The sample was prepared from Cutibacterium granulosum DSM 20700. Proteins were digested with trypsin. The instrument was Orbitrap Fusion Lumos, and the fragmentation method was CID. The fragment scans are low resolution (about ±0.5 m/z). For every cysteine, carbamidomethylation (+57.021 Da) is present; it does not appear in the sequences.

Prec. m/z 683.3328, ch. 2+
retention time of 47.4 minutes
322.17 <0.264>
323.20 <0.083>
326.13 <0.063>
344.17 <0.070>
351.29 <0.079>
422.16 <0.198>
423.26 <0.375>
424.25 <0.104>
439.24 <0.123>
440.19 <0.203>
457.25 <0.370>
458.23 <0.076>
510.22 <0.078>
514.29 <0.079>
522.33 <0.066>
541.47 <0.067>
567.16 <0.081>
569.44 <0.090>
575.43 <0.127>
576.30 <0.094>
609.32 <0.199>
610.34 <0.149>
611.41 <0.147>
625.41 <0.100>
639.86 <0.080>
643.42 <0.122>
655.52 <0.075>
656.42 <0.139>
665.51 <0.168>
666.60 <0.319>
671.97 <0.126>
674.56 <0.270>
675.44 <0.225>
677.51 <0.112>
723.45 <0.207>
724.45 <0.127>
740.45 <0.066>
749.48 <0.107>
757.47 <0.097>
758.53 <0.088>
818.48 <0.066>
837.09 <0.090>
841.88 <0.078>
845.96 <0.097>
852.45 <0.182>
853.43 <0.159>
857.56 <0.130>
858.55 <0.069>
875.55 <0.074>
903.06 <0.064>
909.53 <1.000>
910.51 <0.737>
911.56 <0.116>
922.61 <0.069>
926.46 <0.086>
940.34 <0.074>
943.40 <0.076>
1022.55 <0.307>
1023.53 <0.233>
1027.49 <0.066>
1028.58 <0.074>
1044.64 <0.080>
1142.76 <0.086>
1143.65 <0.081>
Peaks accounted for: 322.17: y2 +FR; 423.26: y3 +T; 609.32: y4 +W; 723.45: y5 +N; 852.45: y6 +E; 909.53: y7 +G; 1022.55: y8 +L; 344.17: b4; 457.25: b5 +L; 514.29: b6 +G; 643.42: b7 +E; 757.47: b8 +N; 943.40: b9 +W; 1044.64: b10 +T; 326.13: b4-H2O; 439.24: b5-H2O; 440.19: b5-NH3; 625.41: b7-H2O; 740.45: b8-NH3; 926.46: b9-NH3; 1027.49: b10-NH3; 674.56: precursor-H2O(2+); 424.25: y3 13C; 458.23: b5 13C; 724.45: y5 13C; 910.51: y7 13C; 1023.53: y8 13C
First choice: GSAQLGENWTFR (confidence 0.99)
Mods: none; Molecular formula: C60H88N18O19; Monoisotopic mass: 1364.6473 Da; Matched intensity: 59%; Bonds covered: 7 of 11; Stretches of unproven order: G1-Q4, F11-R12